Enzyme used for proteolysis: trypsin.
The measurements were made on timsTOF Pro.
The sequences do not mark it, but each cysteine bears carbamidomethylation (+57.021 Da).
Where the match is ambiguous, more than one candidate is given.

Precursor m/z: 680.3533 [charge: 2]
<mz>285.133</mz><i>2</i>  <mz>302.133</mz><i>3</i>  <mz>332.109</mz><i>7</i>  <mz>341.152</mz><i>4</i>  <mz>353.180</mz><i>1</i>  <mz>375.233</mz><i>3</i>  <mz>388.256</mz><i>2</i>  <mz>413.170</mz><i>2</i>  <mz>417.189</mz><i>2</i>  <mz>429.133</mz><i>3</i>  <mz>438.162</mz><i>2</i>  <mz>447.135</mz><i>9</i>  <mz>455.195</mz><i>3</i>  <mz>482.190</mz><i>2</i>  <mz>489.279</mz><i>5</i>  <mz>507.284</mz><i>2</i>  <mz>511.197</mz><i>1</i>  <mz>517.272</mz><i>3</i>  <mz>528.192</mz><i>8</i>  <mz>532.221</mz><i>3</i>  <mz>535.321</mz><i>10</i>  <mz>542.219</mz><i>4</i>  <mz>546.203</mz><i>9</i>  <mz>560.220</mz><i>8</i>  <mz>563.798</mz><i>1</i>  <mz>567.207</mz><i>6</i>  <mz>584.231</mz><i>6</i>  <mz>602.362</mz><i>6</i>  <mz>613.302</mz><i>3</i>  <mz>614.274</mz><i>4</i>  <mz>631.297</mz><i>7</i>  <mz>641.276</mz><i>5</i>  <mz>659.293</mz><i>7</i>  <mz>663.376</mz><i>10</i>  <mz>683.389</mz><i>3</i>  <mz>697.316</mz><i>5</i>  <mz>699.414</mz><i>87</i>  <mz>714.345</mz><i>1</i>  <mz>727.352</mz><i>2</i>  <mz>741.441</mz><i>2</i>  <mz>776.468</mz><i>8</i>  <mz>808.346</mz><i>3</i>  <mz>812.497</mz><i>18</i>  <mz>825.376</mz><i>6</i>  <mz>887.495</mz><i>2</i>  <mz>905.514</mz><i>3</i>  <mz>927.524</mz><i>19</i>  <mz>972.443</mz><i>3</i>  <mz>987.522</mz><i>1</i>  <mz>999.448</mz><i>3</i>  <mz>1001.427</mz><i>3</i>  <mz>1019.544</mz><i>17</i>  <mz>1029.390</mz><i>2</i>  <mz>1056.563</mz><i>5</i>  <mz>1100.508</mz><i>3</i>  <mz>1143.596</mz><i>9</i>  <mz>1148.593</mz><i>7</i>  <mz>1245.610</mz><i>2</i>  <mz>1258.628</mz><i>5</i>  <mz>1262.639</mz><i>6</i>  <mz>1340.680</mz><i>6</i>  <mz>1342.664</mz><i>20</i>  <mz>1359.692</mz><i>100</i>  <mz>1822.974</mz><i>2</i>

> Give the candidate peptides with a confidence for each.
PNENELQFQIK
Confidence: secure, 99%

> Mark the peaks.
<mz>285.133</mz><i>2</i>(none)  <mz>302.133</mz><i>3</i>(none)  <mz>332.109</mz><i>7</i>(none)  <mz>341.152</mz><i>4</i>(b3)  <mz>353.180</mz><i>1</i>(none)  <mz>375.233</mz><i>3</i>(none)  <mz>388.256</mz><i>2</i>(y3)  <mz>413.170</mz><i>2</i>(none)  <mz>417.189</mz><i>2</i>(none)  <mz>429.133</mz><i>3</i>(none)  <mz>438.162</mz><i>2</i>(b4-NH3)  <mz>447.135</mz><i>9</i>(none)  <mz>455.195</mz><i>3</i>(b4)  <mz>482.190</mz><i>2</i>(none)  <mz>489.279</mz><i>5</i>(none)  <mz>507.284</mz><i>2</i>(none)  <mz>511.197</mz><i>1</i>(none)  <mz>517.272</mz><i>3</i>(none)  <mz>528.192</mz><i>8</i>(none)  <mz>532.221</mz><i>3</i>(none)  <mz>535.321</mz><i>10</i>(y4)  <mz>542.219</mz><i>4</i>(none)  <mz>546.203</mz><i>9</i>(none)  <mz>560.220</mz><i>8</i>(none)  <mz>563.798</mz><i>1</i>(none)  <mz>567.207</mz><i>6</i>(b5-NH3)  <mz>584.231</mz><i>6</i>(b5)  <mz>602.362</mz><i>6</i>(none)  <mz>613.302</mz><i>3</i>(none)  <mz>614.274</mz><i>4</i>(none)  <mz>631.297</mz><i>7</i>(none)  <mz>641.276</mz><i>5</i>(none)  <mz>659.293</mz><i>7</i>(none)  <mz>663.376</mz><i>10</i>(y5)  <mz>683.389</mz><i>3</i>(none)  <mz>697.316</mz><i>5</i>(b6)  <mz>699.414</mz><i>87</i>(none)  <mz>714.345</mz><i>1</i>(none)  <mz>727.352</mz><i>2</i>(none)  <mz>741.441</mz><i>2</i>(none)  <mz>776.468</mz><i>8</i>(y6)  <mz>808.346</mz><i>3</i>(b7-NH3)  <mz>812.497</mz><i>18</i>(none)  <mz>825.376</mz><i>6</i>(b7)  <mz>887.495</mz><i>2</i>(y7-H2O)  <mz>905.514</mz><i>3</i>(y7)  <mz>927.524</mz><i>19</i>(none)  <mz>972.443</mz><i>3</i>(b8)  <mz>987.522</mz><i>1</i>(none)  <mz>999.448</mz><i>3</i>(none)  <mz>1001.427</mz><i>3</i>(none)  <mz>1019.544</mz><i>17</i>(y8)  <mz>1029.390</mz><i>2</i>(none)  <mz>1056.563</mz><i>5</i>(none)  <mz>1100.508</mz><i>3</i>(b9)  <mz>1143.596</mz><i>9</i>(none)  <mz>1148.593</mz><i>7</i>(y9)  <mz>1245.610</mz><i>2</i>(y10-NH3)  <mz>1258.628</mz><i>5</i>(none)  <mz>1262.639</mz><i>6</i>(y10)  <mz>1340.680</mz><i>6</i>(none)  <mz>1342.664</mz><i>20</i>(none)  <mz>1359.692</mz><i>100</i>(prec)  <mz>1822.974</mz><i>2</i>(none)

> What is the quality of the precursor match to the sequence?
The calculated m/z equals 680.3488; accordingly, the error equals +6.6 ppm.

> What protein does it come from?
AP-2 complex subunit beta (Ap2b1, Q9DBG3), residues 845 to 855.